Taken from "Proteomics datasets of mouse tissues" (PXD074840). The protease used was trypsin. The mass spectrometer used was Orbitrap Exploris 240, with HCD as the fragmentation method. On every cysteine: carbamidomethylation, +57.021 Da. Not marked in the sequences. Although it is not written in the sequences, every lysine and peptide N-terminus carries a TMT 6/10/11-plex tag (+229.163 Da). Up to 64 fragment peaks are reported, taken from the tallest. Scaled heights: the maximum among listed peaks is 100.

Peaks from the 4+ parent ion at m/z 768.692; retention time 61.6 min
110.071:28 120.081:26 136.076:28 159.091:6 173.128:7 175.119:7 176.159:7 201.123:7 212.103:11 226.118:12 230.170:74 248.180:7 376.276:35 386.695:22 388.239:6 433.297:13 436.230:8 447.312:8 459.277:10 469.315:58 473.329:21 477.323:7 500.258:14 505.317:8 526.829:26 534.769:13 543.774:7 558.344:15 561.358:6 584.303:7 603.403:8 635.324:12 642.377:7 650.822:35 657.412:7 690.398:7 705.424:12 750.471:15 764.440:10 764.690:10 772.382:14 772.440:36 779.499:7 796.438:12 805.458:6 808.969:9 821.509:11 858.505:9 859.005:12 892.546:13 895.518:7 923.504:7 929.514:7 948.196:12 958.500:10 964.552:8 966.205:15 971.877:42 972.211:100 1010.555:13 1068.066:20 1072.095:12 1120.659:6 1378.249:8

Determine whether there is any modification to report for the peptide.
Yep: deamidation on N6.

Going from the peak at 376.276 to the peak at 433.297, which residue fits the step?
Between the peaks lies a gap of 57.021, matching glycine (G), for which the residue mass is 57.021.

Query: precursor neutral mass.
3070.739 Da, found by subtracting 1.00728 from the m/z and multiplying the difference by 4.

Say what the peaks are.
imm F (120.081), intact tag (230.170), y1 (376.276), b2 (388.239), y2 (433.297), b3 (459.277), y4^2 (469.315), y5^2 (526.829), b4 (558.344), b5 (657.412), y12^3 (705.424), precursor-NH3^4 (764.440), precursor-NH3^4 isotope (764.690), b6 (772.440), b11^2 (796.438), y10^2 (805.458), b8 (958.500), b15^2 (1010.555), b16^2 (1068.066)

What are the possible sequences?
GTAVVN[Deamidated]GEFKELSLDDFKGK (confident, 99%)

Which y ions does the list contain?
y1, y2, y4, y5, y10 and y12.